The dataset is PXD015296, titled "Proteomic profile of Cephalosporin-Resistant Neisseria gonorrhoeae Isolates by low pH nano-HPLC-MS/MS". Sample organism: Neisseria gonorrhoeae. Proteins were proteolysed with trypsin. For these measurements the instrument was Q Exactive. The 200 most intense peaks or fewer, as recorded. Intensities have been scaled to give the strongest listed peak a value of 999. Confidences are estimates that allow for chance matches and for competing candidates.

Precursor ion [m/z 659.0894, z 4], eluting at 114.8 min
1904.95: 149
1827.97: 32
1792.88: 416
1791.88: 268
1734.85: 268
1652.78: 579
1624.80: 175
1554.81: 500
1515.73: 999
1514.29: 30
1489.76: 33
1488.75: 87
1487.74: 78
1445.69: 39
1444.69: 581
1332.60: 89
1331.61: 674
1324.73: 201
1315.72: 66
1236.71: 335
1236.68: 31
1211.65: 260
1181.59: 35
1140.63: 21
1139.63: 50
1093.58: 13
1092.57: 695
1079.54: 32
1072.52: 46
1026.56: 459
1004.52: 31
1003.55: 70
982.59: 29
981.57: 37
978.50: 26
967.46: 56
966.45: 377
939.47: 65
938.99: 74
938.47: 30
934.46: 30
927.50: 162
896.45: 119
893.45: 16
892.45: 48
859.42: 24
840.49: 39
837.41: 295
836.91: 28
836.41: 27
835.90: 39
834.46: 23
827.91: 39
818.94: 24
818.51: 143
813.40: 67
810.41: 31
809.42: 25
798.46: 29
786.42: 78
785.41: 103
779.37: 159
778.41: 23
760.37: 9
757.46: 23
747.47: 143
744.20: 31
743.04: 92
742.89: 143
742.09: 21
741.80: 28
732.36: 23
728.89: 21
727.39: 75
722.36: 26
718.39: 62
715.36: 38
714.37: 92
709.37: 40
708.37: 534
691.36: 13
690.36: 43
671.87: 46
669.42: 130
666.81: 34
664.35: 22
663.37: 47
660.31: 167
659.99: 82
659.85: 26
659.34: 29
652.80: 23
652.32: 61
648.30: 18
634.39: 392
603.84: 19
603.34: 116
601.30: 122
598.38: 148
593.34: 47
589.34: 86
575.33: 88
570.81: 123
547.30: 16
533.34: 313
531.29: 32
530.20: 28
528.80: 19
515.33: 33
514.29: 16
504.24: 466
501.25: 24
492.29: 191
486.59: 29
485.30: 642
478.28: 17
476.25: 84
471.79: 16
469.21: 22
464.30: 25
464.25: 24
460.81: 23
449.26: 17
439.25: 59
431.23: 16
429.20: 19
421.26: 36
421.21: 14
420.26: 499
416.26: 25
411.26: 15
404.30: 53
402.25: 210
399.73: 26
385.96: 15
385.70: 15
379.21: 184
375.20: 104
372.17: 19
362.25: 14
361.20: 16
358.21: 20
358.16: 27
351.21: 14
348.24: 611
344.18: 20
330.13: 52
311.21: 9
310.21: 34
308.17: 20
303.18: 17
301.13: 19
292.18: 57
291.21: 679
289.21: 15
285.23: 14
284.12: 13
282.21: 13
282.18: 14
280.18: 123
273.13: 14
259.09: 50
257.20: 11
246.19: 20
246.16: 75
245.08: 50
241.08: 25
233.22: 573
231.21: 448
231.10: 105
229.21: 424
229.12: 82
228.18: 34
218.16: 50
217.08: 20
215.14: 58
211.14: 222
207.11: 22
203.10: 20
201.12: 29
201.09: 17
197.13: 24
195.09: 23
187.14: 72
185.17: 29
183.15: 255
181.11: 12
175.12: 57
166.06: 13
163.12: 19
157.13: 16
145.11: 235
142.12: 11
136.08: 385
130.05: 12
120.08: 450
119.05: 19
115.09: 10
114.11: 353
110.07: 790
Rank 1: (+144.10)-FSITDEEITELAHYALTIEK(+144.10) + a sodium ion in place of a proton (+21.982 Da) (site open)
Match confidence: 90%
Alternatives: none found
What each peak is: 110.07 = immonium H; 114.11 = reporter ion; 120.08 = immonium F; 136.08 = immonium Y; 145.11 = intact tag; 187.14 = internal-IT-CO; 197.13 = internal-IT-H2O; 201.12 = internal-SI; 215.14 = internal-IT; 217.08 = internal-TD; 231.10 = internal-EE-CO; 241.08 = internal-EE-H2O; 245.08 = internal-DE; 259.09 = internal-EE; 273.13 = internal-HY-CO; 291.21 = y(1); 292.18 = b(1); 301.13 = internal-HY; 344.18 = internal-EIT; 351.21 = a(2); 361.20 = b(2)-H2O; 372.17 = internal-AHY; 379.21 = b(2); 402.25 = y(2)-H2O; 420.26 = y(2); 421.26 = y(2)+i; 492.29 = b(3); 515.33 = y(3)-H2O; 533.34 = y(3); 575.33 = b(4)-H2O; 593.34 = b(4); 634.39 = y(4); 690.36 = b(5)-H2O; 691.36 = b(5)-H2O+i; 708.37 = b(5); 709.37 = b(5)+i; 718.39 = y(11)-H2O^2; 727.39 = y(11)^2; 747.47 = y(5); 818.51 = y(6); 834.46 = y(13)^2; 837.41 = b(6); 966.45 = b(7); 967.46 = b(7)+i; 981.57 = y(7); 1079.54 = b(8); 1331.61 = b(10); 1332.60 = b(10)+i; 1444.69 = b(11); 1445.69 = b(11)+i; 1487.74 = a(12); 1488.75 = a(12)+i; 1489.76 = a(12)+2i; 1515.73 = b(12); 1554.81 = y(12); 1624.80 = a(13); 1652.78 = b(13)